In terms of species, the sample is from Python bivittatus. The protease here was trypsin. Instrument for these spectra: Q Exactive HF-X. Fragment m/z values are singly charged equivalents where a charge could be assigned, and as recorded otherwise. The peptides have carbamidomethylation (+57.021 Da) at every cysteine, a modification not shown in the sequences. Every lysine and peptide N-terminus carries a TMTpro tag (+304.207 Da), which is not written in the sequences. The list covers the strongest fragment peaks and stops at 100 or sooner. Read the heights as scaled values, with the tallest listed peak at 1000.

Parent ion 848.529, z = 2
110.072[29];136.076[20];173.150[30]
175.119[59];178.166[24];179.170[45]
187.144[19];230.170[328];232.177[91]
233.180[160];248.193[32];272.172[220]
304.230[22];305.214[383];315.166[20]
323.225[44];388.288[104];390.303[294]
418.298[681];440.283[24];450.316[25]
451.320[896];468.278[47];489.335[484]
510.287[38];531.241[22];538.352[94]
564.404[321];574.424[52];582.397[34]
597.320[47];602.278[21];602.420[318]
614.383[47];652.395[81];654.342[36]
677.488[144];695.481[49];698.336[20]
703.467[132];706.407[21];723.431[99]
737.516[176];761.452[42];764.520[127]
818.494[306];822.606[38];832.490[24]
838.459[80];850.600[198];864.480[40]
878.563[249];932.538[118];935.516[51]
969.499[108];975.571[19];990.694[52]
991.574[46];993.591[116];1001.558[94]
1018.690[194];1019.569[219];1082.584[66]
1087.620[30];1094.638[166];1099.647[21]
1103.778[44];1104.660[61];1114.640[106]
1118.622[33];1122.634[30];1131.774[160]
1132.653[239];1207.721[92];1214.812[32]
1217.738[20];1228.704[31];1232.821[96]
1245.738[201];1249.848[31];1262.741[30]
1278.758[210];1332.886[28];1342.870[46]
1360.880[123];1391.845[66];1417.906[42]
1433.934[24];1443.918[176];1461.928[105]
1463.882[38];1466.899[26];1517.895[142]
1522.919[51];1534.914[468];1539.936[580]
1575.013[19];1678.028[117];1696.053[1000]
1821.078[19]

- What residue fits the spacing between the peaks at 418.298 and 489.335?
  Subtraction gives 71.037, which matches the residue mass of alanine (A) (71.037).

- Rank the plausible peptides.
  - IALTDNSLIK [0.99]

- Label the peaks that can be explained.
  305.214 = cleaved tag, 315.166 = int. NSL, 390.303 = a1, 418.298 = b1, 451.320 = y1, 489.335 = b2, 564.404 = y2, 574.424 = a3, 602.420 = b3, 677.488 = y3, 703.467 = b4, 764.520 = y4, 818.494 = b5, 878.563 = y5, 932.538 = b6, 975.571 = y6-H2O, 991.574 = a7, 993.591 = y6, 1001.558 = b7-H2O, 1019.569 = b7, 1094.638 = y7, 1104.660 = a8, 1114.640 = b8-H2O, 1132.653 = b8, 1207.721 = y8, 1217.738 = a9, 1228.704 = b9-NH3, 1245.738 = b9, 1278.758 = y9, 1696.053 = prec

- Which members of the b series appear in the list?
  b1, b2, b3, b4, b5, b6, b7, b8 and b9.

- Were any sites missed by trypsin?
  No missed cleavages.

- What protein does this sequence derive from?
  Large ribosomal subunit protein uL30 (RPL7, A0A9F2NHL4), residues 177 to 186.